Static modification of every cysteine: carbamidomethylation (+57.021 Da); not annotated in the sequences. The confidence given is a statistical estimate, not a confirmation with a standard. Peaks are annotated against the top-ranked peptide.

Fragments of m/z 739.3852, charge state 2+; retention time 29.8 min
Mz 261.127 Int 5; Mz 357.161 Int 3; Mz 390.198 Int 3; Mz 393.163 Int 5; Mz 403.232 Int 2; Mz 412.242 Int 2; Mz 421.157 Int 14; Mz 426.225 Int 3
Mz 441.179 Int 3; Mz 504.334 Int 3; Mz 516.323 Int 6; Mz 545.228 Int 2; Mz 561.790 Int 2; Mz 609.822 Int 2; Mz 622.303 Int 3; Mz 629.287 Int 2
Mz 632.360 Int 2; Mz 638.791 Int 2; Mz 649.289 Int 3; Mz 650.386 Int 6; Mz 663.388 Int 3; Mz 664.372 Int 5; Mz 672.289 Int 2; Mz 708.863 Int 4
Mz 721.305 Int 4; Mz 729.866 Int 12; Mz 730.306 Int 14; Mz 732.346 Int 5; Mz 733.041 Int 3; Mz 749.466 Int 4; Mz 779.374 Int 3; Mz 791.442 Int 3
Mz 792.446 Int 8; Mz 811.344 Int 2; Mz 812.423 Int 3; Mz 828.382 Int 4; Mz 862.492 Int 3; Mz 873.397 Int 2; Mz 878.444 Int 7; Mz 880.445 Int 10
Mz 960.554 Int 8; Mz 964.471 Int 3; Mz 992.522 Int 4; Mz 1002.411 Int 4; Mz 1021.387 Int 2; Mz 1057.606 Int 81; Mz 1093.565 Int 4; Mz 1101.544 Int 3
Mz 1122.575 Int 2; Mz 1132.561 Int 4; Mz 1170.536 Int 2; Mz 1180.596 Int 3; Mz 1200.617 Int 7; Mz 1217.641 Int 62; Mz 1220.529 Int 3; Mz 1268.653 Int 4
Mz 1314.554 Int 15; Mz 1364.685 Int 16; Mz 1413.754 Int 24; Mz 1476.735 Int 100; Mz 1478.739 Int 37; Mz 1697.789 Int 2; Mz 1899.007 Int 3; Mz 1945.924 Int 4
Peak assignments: {"y6": 650.386, "y7 +V": 749.466, "y9 +PN": 960.554, "y10 +P": 1057.606, "y11 +C": 1217.641, "y12 +M(ox)": 1364.685, "b2 +IM(ox)": 261.127, "b3 +C": 421.157, "b7": 828.382, "y11-NH3": 1200.617, "b3-CH4SO": 357.161, "b7-NH3": 811.344, "a3": 393.163}
ID: IM(ox)CPPNVFGTVVK
Confidence: 0.99
Modifications: oxidation on M2 | Theoretical neutral mass: 1476.7469 Da | Precursor mass error: +6.1 ppm | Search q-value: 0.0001 | Protein: H(+)-transporting two-sector ATPase (AM587_10013361, W2I7V0) | Taxon: Phytophthora nicotianae | Precursor neutral mass: 1476.756 Da

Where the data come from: The sample was prepared from Phytophthora nicotianae. Recorded for this sample: material: zoospore flagella membrane fraction; time: zoospore stage; medium: V8 liquid medium, then 2% water agar for 7 days, zoospores released in water; extract: membrane-enriched (Mem-PER), SDS-PAGE gel band in-gel tryptic digest. Proteins were proteolysed with trypsin. Measurements were performed with timsTOF Pro as the instrument.